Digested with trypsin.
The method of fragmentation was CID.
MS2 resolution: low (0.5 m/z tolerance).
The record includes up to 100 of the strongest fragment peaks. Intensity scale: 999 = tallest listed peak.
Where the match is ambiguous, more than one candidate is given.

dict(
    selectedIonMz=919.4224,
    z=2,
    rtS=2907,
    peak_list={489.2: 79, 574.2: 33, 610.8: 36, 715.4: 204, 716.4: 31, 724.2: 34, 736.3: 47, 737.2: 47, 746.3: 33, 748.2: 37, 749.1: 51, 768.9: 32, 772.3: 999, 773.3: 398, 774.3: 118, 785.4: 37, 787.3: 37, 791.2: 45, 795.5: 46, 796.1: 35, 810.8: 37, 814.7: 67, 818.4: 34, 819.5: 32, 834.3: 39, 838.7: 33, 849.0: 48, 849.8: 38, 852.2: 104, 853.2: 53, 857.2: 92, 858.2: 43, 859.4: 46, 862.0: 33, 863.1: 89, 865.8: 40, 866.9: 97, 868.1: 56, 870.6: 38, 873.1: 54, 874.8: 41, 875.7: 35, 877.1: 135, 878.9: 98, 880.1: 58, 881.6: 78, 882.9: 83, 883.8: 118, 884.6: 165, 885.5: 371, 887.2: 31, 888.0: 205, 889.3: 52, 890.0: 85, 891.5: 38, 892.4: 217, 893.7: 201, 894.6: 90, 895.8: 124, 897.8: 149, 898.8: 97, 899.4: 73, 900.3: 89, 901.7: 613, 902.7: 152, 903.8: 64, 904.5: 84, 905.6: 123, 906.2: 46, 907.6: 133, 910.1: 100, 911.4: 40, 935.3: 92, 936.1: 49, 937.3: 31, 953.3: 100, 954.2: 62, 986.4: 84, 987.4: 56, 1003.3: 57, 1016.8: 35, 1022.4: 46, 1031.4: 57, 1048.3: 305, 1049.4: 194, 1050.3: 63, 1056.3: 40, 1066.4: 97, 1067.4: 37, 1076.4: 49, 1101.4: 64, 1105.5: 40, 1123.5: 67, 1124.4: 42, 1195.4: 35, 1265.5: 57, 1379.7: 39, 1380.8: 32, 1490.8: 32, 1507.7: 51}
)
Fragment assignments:
489.2	y5
715.4	y7
772.3	y8
885.5	y9
986.4	y10
1379.7	y13
1507.7	y14
574.2	b4
737.2	b5
852.2	b6
953.3	b7
1066.4	b8
1123.5	b9
935.3	b7-H2O
1048.3	b8-H2O
1105.5	b9-H2O
716.4	y7 isotope
773.3	y8 isotope
853.2	b6 isotope
936.1	b7-H2O isotope
954.2	b7 isotope
987.4	y10 isotope
1049.4	b8-H2O isotope
1067.4	b8 isotope
1124.4	b9 isotope
1380.8	y13 isotope
Plausible peptides:
1. (cam)-LC(cam)QDYDTIGPEGGSLR (moderate)